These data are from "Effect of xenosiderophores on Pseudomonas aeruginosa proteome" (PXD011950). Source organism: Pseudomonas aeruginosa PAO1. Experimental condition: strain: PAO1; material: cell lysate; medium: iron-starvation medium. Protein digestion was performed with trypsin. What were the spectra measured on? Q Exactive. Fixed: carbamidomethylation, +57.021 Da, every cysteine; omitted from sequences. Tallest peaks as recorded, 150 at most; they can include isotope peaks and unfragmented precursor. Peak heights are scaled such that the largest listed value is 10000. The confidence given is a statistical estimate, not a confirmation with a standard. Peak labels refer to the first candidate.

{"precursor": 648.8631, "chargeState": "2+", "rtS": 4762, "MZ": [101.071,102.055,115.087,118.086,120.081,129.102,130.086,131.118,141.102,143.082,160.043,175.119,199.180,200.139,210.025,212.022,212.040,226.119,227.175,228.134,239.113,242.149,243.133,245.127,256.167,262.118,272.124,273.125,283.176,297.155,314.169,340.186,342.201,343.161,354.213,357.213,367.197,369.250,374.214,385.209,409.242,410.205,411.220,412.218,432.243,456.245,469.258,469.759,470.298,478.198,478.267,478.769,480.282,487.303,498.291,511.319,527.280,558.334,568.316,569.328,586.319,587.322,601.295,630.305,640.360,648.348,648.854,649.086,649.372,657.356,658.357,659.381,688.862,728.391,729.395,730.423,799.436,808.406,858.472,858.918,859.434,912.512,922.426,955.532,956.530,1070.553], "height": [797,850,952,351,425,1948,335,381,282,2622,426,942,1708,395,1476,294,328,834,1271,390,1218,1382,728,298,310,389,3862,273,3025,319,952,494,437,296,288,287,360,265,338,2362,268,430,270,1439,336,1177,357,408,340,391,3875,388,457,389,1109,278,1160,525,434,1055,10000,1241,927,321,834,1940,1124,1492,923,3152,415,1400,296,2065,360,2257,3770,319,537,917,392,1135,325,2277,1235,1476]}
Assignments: immonium Q at 101.071 | y(1) at 175.119 | a(2) at 199.180 | b(2) at 227.175 | internal-AIA at 256.167 | internal-PQA at 297.155 | b(3) at 342.201 | internal-ATAI at 357.213 | y(4) at 374.214 | y(10)-H2O^2 at 469.258 | y(10)-NH3^2 at 469.759 | y(10)^2 at 478.267 | y(10)^2+i at 478.769 | y(5) at 487.303 | y(6) at 558.334 | parent-NH3^2 at 640.360 | y(7) at 659.381 | y(8) at 730.423 | y(9) at 858.472 | y(10) at 955.532 | y(10)+i at 956.530 | y(11) at 1070.553
Top hit: LLDPQATAIAAGR
Probability correct: 0.90
Modified residues: none
Molecular formula: C56H97N17O18
Mass error: -6.2 ppm
Share of listed intensity explained: 25%
From protein: EAL domain-containing protein (PA1433, Q9I3R4)
Location: 450-462
Protein's organism: Pseudomonas aeruginosa
Order not fixed by the main ion series: A10-G12